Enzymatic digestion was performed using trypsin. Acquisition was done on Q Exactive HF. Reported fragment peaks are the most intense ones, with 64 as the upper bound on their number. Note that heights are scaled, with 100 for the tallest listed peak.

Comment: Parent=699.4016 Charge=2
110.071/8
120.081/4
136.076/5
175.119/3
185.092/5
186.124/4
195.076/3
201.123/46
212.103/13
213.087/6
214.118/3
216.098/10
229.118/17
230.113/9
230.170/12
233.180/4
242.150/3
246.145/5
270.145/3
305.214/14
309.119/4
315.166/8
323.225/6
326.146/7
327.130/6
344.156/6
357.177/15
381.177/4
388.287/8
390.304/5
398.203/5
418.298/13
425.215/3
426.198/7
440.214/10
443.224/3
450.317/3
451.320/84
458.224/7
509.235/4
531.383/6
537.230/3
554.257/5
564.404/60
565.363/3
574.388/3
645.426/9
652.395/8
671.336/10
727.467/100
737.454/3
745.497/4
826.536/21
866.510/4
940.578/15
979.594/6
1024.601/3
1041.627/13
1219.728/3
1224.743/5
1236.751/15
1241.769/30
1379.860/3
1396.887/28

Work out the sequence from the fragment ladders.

The 2+ precursor at m/z 699.4016 corresponds to a neutral mass of 1396.789 Da.

Here is the y series, read from the C-terminus and starting from water plus a proton (19.018):
y1 451.320: +432.302 = K(+304.21)
y2 564.404: +113.084 = L/I
y3 727.467: +163.063 = Y
y4 826.536: +99.069 = V
y5 940.578: +114.042 = N
y6 1041.627: +101.049 = T
How far from the last y ion to MH+? 356.17 = a stretch that the mass alone does not identify

b-ion series, N-terminus onward, starting at 1.007 (a proton):
b2 229.118: +228.111 = possibly D + L/I, or E + V, or M + P (order not shown)
b3 357.177: +128.059 = Q
b4 458.224: +101.047 = T
b6 671.336: +213.112 = possibly G + R, or N + V (order not shown)
What remains between the final b ion and the whole peptide (MH+, less water)? 708.45 = a stretch that the mass alone does not identify

Sequence with mass gaps: [gap 228.111]QTNVYLK(tmtpro). L = Leu or Ile.

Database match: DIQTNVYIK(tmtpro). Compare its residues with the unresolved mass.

228.111 Da is DI, whose residues add up to 228.111.
Whole peptide: calculated 1396.789 Da, measured 1396.789.

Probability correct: 99%
Identified fragments: 451.32 y1 +K(tmtpro), 564.40 y2 +I, 727.47 y3 +Y, 826.54 y4 +V, 940.58 y5 +N, 1041.63 y6 +T, 229.12 b2 +DI, 357.18 b3 +Q, 458.22 b4 +T, 671.34 b6 +NV, 1024.60 y6-NH3, 440.21 b4-H2O, 554.26 b5-H2O, 201.12 a2, 186.12 int. NV-CO, 212.10 int. QT-H2O, 214.12 int. NV, 216.10 int. TN, 230.11 int. QT, 242.15 int. IQ, 315.17 int. TNV, 326.15 int. QTN-H2O, 344.16 int. QTN, 443.22 int. QTNV, 136.08 immonium Y, 305.21 tag ion